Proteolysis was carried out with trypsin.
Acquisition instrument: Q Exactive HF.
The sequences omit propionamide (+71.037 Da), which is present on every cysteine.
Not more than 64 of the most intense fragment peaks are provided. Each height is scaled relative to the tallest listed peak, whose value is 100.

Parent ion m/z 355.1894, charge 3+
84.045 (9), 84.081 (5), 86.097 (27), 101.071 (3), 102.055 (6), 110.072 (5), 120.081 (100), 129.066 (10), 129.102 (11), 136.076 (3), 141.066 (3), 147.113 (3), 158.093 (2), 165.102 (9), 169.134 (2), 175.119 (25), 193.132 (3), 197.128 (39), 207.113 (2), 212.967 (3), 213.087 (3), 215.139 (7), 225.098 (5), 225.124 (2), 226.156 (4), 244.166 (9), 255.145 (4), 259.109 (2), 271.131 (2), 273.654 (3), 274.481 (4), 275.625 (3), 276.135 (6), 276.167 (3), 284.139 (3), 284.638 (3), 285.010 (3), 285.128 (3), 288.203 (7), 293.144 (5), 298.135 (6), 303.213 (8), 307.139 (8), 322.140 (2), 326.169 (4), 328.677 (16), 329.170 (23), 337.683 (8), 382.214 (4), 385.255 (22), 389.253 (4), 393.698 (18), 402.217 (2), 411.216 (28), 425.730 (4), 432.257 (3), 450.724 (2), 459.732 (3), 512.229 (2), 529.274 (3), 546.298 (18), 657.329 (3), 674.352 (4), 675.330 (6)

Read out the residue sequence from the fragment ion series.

The precursor, m/z 355.1894 with charge state 3+, has neutral mass 1062.546 Da.

Series: y; read from: C-terminus; start: water plus a proton (19.018):
y1 175.119: +156.101 = R
y2 303.213: +128.094 = K
y3 432.257: +129.044 = E
y4 546.298: +114.041 = N
y5 674.352: +128.054 = Q
Step from the final y ion to the whole peptide (MH+): 389.20 = an unresolved gap

Sequence with mass gaps: (389.20 Da)QNEKR.

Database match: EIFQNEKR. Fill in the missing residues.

389.20: EIF, 389.195 by calculation
Its calculated mass is 1062.546 Da, and the precursor gives 1062.546.

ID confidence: 0.99
Identified fragments:
120.081: immonium F
411.216: y6++
86.097: immonium L/I
175.119: y1+
329.170: y5-NH3++
546.298: y4+
328.677: y5-H2O++
84.045: immonium E-H2O
303.213: y2+
337.683: y5++
215.139: a2+
102.055: a1+
276.135: internal FQ
84.081: immonium K-NH3
274.481: y6+++
674.352: y5+
657.329: y5-NH3+
273.654: y4++
432.257: y3+
529.274: y4-NH3+
101.071: immonium Q
158.093: y1-NH3+
225.124: b2-H2O+